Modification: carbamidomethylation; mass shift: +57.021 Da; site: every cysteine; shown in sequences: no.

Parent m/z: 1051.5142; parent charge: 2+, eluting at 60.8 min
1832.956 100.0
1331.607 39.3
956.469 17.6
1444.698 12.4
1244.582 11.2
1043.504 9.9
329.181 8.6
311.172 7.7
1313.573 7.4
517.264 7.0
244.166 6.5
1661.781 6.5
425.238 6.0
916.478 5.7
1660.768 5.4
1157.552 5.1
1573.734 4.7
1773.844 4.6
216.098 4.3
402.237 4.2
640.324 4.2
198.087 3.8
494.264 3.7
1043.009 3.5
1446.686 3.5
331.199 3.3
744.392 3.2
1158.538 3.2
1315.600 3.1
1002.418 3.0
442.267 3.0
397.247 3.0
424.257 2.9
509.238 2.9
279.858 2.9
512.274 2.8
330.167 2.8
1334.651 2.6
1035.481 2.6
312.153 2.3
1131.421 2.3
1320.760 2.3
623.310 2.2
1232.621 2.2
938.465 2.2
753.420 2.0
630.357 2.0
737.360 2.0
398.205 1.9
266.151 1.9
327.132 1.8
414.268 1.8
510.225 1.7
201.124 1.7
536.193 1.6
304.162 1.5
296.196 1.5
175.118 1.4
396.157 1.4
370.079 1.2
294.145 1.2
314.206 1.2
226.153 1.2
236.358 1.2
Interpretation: QSILSEISSNSPDNLDASPK (prob. 99%)
Modified residues: none; Formula: C87H144N24O36; Calculated monoisotopic mass: 2101.0175 Da; Precursor mass error: -1.7 ppm; Intensity explained: 54%; Backbone bonds with an ion: 16 of 19; Organism: Candida albicans; Measured neutral mass: 2101.014 Da; Residues whose order the peaks leave open: Q1-S2, P12-D13, P19-K20
Peaks accounted for: 198.087: b2-H2O, 201.124: SI internal, 216.098: b2, 244.166: y2, 296.196: SIL-H2O internal, 311.172: b3-H2O, 312.153: b3-NH3, 314.206: SIL internal, 327.132: PDN internal, 329.181: b3, 330.167: LSE internal, 331.199: y3, 402.237: y4, 424.257: b4-H2O, 425.238: b4-NH3, 442.267: b4, 512.274: b5-NH3, 517.264: y5, 630.357: y6, 640.324: b6-H2O, 744.392: y7, 753.420: b7-H2O, 938.465: y9-H2O, 956.469: y9, 1043.009: p-NH3^2, 1043.504: y10, 1157.552: y11, 1244.582: y12, 1331.607: y13, 1444.698: y14, 1573.734: y15, 1660.768: y16, 1661.781: y16 M+1, 1773.844: y17

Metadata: Sample source (organism): Candida albicans. Recorded for this sample: strain: T0; genotype: wild type; material: cells; medium: YPD; time: exponential phase (OD 1.0-1.5). Enzyme: trypsin. The mass spectrometer used for acquisition was Q Exactive.